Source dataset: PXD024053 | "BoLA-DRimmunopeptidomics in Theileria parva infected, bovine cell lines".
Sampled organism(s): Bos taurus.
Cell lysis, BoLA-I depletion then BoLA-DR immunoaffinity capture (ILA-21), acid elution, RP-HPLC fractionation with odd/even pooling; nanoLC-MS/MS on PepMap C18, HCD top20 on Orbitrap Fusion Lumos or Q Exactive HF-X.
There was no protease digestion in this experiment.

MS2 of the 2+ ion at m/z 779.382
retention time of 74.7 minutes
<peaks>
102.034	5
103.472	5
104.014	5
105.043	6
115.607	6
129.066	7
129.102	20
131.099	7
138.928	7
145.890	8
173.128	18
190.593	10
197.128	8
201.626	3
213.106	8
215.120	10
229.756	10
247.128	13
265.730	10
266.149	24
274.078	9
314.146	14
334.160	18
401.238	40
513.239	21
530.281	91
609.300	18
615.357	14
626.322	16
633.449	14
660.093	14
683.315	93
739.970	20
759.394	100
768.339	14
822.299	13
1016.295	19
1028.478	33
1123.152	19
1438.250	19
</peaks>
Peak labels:
| m/z | ion |
|---|---|
| 247.128 | y2 |
| 334.160 | y3 |
| 530.281 | y5 |
| 314.146 | b3 |
| 513.239 | b5 |
| 626.322 | b6 |
| 1028.478 | b9 |
| 609.300 | b6-NH3 |
Proposed peptide: NAQQALSWEPVSLD [90%]
Monoisotopic mass: 1556.7471 Da
Residues whose order the peaks leave open: N1-Q3, Q4-A5, S7-E9, P10-V11, L13-D14